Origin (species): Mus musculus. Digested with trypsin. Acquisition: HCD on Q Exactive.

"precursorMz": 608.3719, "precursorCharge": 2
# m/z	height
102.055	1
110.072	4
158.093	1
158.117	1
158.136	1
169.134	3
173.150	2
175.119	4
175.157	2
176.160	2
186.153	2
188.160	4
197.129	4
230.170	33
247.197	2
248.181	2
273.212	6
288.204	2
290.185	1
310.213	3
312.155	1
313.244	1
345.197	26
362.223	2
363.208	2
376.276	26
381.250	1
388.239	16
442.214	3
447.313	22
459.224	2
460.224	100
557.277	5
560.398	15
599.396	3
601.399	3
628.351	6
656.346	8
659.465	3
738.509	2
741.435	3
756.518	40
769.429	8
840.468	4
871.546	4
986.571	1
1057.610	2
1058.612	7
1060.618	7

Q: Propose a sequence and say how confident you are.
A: {"[TMT6plex]-DDPVLAK[TMT6plex]": "99%"}

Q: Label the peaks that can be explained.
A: 376.276 is y1, 447.313 is y2, 560.398 is y3, 659.465 is y4, 756.518 is y5, 871.546 is y6, 345.197 is b1, 460.224 is b2, 557.277 is b3, 656.346 is b4, 769.429 is b5, 840.468 is b6, 442.214 is b2-H2O, 628.351 is a4, 741.435 is a5, 169.134 is int(PV-CO), 197.129 is int(PV), 310.213 is int(PVL), 312.155 is int(DPV), 381.250 is int(PVLA), 230.170 is cleaved tag

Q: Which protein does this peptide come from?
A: Ribosomal oxygenase 2 (Riox2, Q8CD15), residues 69 to 75.

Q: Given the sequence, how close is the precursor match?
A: Against the calculated m/z of 608.3711, the error is +1.3 ppm.